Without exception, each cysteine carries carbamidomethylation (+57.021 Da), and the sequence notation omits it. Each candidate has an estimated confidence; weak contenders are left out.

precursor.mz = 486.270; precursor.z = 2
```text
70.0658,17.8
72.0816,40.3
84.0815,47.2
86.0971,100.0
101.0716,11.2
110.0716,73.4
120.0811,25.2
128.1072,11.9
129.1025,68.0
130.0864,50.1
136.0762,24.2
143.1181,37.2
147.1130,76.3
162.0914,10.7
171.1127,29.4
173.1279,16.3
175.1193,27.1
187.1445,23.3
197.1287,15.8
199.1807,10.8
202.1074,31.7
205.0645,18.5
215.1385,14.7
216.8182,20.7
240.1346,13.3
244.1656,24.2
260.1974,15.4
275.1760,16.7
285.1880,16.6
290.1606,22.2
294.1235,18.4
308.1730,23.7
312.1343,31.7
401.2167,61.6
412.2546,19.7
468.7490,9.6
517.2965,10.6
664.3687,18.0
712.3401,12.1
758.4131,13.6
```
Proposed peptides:
* GLHFEGALK | very high, 99%
Mods: none | Backbone bonds with an ion: 5 of 8 | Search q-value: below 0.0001 | Protein: Dipeptidyl peptidase 9 (Dpp9, Q8BVG4) | Protein's organism: Mus musculus
Annotation: 147.1130 [y1] | 260.1974 [y2] | 517.2965 [y5] | 664.3687 [y6] | 401.2167 [y7 2+] | 171.1127 [b2] | 308.1730 [b3] | 712.3401 [b7] | 129.1025 [y1-H2O] | 130.0864 [y1-NH3] | 290.1606 [b3-H2O] | 143.1181 [a2] | 84.0815 [immonium K-NH3] | 86.0971 [immonium L/I] | 110.0716 [immonium H] | 120.0811 [immonium F]

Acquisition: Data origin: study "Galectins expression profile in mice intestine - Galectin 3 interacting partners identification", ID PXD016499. The analysed material came from Mus musculus. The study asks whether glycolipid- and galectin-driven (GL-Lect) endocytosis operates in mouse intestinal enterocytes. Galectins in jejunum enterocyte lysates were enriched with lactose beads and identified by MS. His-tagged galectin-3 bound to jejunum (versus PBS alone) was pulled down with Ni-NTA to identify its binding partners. Sample conditions: strain: C57BL/6; material: jejunum enterocytes. Proteolysis: trypsin. Fragmentation was done with HCD.